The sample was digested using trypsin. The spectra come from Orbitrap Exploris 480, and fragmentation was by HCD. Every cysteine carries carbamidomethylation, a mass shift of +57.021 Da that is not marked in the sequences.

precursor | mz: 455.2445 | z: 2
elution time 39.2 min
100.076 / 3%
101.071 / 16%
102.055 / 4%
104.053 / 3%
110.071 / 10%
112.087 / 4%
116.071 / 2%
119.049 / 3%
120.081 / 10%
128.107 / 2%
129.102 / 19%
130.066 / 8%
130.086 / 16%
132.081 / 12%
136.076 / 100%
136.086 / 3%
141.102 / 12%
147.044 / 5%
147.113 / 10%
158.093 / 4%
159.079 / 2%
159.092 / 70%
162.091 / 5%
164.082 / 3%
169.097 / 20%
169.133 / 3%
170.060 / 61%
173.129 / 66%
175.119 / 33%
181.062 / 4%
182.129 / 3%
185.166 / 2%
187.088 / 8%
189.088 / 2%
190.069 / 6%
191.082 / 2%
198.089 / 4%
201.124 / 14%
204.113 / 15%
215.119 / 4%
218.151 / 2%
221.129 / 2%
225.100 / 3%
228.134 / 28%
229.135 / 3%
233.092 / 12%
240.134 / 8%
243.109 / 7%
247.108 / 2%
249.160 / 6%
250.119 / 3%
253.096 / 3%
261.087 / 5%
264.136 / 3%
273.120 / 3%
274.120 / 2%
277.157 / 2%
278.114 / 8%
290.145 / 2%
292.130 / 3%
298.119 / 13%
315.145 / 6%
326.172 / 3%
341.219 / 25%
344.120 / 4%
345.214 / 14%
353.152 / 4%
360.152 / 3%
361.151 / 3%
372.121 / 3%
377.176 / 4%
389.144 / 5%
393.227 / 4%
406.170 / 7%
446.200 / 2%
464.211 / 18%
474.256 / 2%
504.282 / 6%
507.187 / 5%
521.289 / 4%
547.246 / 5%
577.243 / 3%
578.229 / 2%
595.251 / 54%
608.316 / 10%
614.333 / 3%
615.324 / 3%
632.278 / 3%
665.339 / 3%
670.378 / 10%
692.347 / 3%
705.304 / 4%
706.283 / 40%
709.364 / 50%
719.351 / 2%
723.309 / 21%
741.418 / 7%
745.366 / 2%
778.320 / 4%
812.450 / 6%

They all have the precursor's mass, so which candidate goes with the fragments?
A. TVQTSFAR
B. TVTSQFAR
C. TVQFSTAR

Choose B, TVTSQFAR. Matched b and y ions by option: 4 for A, 6 for B and 3 for C.

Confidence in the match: very high
Annotated peaks:
  101.071 Imm-Q
  112.087 Imm-R-NH3
  120.081 Imm-F
  158.093 y1-NH3+
  173.129 a2+
  175.119 y1+
  201.124 b2+
  393.227 y3+
  521.289 y4+
  608.316 y5+
  709.364 y6+
Apparently also in the isolation window: WQMSSDR [z=2] - y2+ 290.145, b2+ 315.145, y3+ 377.176, y4+ 464.211, y5+ 595.251, y6+ 723.309